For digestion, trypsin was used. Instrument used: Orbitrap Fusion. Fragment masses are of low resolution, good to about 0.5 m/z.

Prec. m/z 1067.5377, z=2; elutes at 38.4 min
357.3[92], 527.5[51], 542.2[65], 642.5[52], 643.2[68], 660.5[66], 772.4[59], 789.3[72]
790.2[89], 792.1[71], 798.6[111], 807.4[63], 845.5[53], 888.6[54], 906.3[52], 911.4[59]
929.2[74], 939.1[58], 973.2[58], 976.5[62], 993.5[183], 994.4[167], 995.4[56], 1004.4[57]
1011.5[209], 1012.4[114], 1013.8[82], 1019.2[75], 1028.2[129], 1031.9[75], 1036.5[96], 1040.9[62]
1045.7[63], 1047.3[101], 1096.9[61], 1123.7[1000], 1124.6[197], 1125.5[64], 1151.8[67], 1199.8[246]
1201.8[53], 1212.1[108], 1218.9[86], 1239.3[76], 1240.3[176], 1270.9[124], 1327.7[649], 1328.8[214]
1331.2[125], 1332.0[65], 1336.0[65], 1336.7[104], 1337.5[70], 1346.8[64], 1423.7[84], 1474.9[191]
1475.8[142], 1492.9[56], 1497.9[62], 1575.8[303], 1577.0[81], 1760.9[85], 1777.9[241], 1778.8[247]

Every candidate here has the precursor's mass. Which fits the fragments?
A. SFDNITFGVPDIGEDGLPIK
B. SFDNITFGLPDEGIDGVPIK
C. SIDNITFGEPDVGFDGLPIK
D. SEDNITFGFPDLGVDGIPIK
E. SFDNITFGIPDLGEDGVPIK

D; SEDNITFGFPDLGVDGIPIK. b and y ions matched in the spectrum: 5 for A, 5 for B, 6 for C, 16 for D and 3 for E.

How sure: 99%
Peaks accounted for:
ion	m/z
y3	357.3
y5	527.5
y6	642.5
y8	798.6
y11	1123.7
y12	1270.9
y13	1327.7
y14	1474.9
y15	1575.8
b6	660.5
b7	807.4
b9	1011.5
b12	1336.7
b14	1492.9
b17	1777.9
b5-NH3	542.2
b6-NH3	643.2
b7-H2O	789.3
b9-H2O	993.5
b17-NH3	1760.9
b9 isotope	1012.4
y11 isotope	1124.6
y13 isotope	1328.8
y14 isotope	1475.8
y15 isotope	1577.0
b17 isotope	1778.8